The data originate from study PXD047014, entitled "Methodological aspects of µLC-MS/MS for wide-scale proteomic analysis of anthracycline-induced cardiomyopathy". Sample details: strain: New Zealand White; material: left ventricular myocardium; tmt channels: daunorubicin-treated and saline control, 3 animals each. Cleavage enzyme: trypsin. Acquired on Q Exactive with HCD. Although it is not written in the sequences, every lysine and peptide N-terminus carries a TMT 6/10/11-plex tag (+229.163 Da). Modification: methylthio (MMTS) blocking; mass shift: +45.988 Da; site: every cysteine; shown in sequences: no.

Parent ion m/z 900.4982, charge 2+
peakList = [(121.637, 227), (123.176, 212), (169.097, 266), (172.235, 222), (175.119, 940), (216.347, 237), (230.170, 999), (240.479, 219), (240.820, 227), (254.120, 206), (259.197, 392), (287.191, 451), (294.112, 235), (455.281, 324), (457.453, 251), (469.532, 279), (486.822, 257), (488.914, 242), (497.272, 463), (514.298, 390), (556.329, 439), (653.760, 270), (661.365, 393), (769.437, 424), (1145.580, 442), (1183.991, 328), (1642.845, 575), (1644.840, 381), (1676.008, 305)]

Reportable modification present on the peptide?
Nope.

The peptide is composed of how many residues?
The peptide is 14 residues long.

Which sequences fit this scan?
GPATVNIQEFPIER [0.99]

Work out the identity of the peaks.
169.097 PA internal; 175.119 y1; 230.170 whole tag; 259.197 a1; 287.191 b1; 455.281 b3; 497.272 y4-17; 514.298 y4; 556.329 b4; 661.365 y5; 769.437 b6; 1145.580 y9